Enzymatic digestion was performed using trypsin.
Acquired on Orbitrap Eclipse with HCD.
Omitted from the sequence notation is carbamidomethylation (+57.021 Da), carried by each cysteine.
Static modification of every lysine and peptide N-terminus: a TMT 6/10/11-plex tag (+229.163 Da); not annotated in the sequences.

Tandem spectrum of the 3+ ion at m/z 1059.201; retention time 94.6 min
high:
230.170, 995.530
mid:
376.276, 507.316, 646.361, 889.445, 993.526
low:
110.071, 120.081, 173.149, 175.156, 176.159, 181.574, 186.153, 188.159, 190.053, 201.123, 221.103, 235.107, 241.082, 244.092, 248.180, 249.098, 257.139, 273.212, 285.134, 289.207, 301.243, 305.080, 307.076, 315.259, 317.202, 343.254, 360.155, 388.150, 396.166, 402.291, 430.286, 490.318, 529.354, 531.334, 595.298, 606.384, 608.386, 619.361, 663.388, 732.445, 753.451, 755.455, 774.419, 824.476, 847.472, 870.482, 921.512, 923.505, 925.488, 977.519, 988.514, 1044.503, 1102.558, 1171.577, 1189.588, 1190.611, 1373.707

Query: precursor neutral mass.
3174.581 Da [(m/z − 1.00728) × 3].

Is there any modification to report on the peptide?
The answer is no.

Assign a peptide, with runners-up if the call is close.
SLTDQDVNSLAAQHFESQQDLENK
Est. probability: 0.99

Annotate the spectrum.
[(376.276, "y1"), (490.318, "y2"), (619.361, "y3"), (732.445, "y4"), (847.472, "y5"), (1190.611, "y8"), (317.202, "b1"), (430.286, "b2"), (531.334, "b3"), (646.361, "b4"), (774.419, "b5"), (889.445, "b6"), (988.514, "b7"), (1102.558, "b8"), (1189.588, "b9"), (1373.707, "b11"), (1171.577, "b9-H2O"), (289.207, "a1"), (402.291, "a2"), (110.071, "immonium H"), (120.081, "immonium F"), (230.170, "tag ion")]

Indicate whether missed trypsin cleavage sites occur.
Missed cleavages: none.

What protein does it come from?
FERRY endosomal RAB5 effector complex subunit 3 (Ferry3, Q91YN0), residues 184 to 207.

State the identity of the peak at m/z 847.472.
The ion at m/z 847.472 is y5, corresponding to the last 5 residues (DLENK), charge 1+.

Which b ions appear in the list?
b1, b2, b3, b4, b5, b6, b7, b8, b9 and b11.